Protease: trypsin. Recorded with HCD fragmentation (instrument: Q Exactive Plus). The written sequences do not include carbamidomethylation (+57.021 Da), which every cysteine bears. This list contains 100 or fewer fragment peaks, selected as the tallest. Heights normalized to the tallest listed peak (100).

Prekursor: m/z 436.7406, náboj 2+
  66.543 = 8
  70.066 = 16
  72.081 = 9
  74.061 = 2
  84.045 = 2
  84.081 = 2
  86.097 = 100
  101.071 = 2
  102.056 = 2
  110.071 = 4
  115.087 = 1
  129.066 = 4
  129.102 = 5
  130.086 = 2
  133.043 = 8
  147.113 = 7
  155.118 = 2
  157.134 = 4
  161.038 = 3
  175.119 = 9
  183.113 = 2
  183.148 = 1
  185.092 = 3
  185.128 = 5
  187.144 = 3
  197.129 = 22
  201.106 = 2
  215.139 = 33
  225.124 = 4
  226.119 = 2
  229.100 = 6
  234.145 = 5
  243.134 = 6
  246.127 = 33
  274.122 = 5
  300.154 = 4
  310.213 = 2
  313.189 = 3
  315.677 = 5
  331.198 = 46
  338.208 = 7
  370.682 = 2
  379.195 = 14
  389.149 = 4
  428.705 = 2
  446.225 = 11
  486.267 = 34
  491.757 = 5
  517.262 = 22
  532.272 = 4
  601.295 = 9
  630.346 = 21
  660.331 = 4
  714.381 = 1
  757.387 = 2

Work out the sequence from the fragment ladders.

The precursor appears at m/z 436.7406 with charge 2+; its neutral mass is 871.467 Da.

With water plus a proton (19.018) as the starting point, the y ladder from the C-terminus reads:
y1 147.113: +128.095 = K
y2 234.145: +87.032 = S
y3 331.198: +97.053 = P
y4 446.225: +115.027 = D
y5 517.262: +71.037 = A
y6 630.346: +113.084 = L/I
Beyond the last y ion, up to the whole peptide (MH+): 242.13 = a gap that could be E + L/I, or K + N

From these steps alone: <242.13>LADPSK. Read L as L or I.

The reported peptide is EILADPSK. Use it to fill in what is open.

The gap of 242.13 is EI, calculated 242.127.
The whole peptide comes to 871.465 Da, against 871.467 measured.

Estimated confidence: high, 99%
Explained peaks: immonium P = 70.066, immonium E-H2O = 84.045, immonium K-NH3 = 84.081, immonium L/I = 86.097, a1 = 102.056, y1-H2O = 129.102, y1-NH3 = 130.086, y1 = 147.113, int(LA-CO) = 157.134, int(PS) = 185.092, int(LA) = 185.128, a2 = 215.139, b2-H2O = 225.124, y2 = 234.145, b2 = 243.134, int(LAD) = 300.154, y3-H2O = 313.189, y6++ = 315.677, y3 = 331.198, b3-H2O = 338.208, y4 = 446.225, y5 = 517.262, y6 = 630.346
Looks chimeric with: CLDPVDR (2+, m/z 437.71): y1 = 175.119, b2 = 274.122, b3 = 389.149, y4 = 486.267, y5 = 601.295, y6 = 714.381